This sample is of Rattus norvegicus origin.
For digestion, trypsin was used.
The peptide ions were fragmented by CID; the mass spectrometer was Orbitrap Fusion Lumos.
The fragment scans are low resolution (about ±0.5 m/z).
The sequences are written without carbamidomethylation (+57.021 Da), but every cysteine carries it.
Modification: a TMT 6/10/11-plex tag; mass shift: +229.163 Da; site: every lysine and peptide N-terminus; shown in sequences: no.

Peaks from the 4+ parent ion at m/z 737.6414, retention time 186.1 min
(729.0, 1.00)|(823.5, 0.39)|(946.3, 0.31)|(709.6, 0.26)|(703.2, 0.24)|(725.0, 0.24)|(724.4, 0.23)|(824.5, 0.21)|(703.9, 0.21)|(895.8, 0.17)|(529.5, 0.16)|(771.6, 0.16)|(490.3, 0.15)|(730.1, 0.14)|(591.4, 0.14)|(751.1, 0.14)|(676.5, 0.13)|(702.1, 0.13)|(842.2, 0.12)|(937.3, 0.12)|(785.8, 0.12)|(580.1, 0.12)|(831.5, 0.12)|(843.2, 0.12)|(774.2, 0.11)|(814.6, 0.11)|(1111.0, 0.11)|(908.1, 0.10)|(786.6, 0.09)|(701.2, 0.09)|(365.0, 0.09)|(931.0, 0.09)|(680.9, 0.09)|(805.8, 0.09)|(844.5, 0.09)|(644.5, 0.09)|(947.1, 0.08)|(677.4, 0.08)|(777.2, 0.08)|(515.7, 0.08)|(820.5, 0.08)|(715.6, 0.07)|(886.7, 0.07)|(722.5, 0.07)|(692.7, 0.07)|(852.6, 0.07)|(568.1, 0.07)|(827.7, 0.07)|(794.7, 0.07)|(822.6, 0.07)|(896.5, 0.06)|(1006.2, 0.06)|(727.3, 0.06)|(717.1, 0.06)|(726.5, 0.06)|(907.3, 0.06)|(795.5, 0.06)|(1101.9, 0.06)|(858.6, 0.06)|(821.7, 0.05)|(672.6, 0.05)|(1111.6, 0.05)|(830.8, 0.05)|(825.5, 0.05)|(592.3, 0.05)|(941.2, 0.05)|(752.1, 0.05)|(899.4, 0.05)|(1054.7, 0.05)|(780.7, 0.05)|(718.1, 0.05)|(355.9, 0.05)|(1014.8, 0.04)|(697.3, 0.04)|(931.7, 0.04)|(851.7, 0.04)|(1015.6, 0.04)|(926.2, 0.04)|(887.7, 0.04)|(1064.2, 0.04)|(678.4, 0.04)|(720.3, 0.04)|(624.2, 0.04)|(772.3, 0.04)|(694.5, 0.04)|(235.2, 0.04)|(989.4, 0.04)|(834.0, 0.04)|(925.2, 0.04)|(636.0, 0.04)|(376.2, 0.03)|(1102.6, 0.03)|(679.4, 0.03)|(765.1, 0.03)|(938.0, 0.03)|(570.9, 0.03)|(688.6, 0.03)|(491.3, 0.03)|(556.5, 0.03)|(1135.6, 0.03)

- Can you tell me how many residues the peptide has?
  Its length is 20 residues.

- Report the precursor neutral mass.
  2946.536 Da. Working: subtract the proton mass 1.00728 from the m/z, then multiply by 4.

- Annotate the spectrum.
  365.0: y4²⁺
376.2: y1
490.3: y2 or b2
529.5: b6²⁺
580.1: b7²⁺
591.4: y3
592.3: y3 isotope
644.5: b8²⁺
676.5: b3
680.9: y9²⁺
724.4: y10²⁺
751.1: b10²⁺
774.2: y11²⁺
823.5: b4
824.5: b4 isotope
842.2: b12-H2O²⁺
895.8: y13²⁺
946.3: y14²⁺
1111.0: b16²⁺

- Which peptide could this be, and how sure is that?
  FLWFPHTENVSIIYQDHTNK (prob. 99%)

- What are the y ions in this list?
  y1, y3, y4, y9, y10, y11, y13 and y14.

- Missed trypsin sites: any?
  The peptide contains none.

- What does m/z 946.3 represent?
  mz=946.3; ion=y14²⁺; description=the last 14 residues (TENVSIIYQDHTNK), charge 2+